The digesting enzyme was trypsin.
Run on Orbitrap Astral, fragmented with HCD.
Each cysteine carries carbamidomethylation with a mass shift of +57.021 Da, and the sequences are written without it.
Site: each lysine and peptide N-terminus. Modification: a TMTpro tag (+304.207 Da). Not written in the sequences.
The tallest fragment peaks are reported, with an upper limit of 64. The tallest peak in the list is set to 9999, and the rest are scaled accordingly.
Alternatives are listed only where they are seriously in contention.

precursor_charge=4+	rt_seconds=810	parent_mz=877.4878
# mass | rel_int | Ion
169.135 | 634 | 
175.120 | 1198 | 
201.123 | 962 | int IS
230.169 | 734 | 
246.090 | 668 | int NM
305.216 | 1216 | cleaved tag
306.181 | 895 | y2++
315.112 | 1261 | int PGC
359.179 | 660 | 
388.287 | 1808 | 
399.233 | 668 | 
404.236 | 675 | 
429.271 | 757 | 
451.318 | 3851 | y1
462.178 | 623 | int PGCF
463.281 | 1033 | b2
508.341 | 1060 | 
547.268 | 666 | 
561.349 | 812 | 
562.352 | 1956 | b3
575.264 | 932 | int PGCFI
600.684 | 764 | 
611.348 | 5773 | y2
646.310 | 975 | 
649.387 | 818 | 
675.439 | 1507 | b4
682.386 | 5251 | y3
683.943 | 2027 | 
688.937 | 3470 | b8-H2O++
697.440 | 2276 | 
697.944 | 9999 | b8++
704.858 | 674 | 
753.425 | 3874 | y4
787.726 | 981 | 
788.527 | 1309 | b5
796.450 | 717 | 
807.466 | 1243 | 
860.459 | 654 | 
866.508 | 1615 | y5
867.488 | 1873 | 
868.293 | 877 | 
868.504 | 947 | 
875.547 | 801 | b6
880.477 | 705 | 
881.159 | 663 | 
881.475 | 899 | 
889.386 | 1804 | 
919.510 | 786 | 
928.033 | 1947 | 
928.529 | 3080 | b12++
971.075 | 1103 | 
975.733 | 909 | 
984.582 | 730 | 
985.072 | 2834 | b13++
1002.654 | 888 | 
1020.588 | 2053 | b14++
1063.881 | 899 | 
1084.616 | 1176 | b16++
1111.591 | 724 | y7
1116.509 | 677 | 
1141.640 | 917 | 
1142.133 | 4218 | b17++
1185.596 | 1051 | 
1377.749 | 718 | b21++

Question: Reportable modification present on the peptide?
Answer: No, nothing to report.

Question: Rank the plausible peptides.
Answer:
#1 SAVLISSKPGCFIAGADINMLAACK (0.99)